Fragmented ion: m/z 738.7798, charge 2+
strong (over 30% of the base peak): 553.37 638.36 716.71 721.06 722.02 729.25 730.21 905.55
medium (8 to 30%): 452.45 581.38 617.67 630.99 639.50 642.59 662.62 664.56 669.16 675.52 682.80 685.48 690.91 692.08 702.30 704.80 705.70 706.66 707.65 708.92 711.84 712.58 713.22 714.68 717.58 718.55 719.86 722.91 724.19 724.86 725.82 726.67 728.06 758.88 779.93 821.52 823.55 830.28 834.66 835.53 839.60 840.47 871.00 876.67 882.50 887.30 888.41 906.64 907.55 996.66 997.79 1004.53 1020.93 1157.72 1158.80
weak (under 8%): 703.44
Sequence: SDDYDNEGEGYGR (confidence 90%)
Mods: none
Chemical formula: C59H81N17O28
Calculated monoisotopic mass: 1475.5437 Da
Precursor error: +0.9 ppm
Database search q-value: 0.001
Organism: Selaginella moellendorffii
Ion assignments: 452.45 (y4), 581.38 (y5), 638.36 (y6), 639.50 (y6 isotope), 730.21 (parent-H2O^2+), 821.52 (b7-H2O), 839.60 (b7), 840.47 (b7 isotope), 996.66 (y9)

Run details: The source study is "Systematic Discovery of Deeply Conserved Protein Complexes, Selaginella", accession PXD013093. Sample organism: Selaginella moellendorffii. Cleaved with trypsin. Analysis was carried out on Orbitrap Fusion Lumos. Fragment m/z values are accurate only to about 0.5.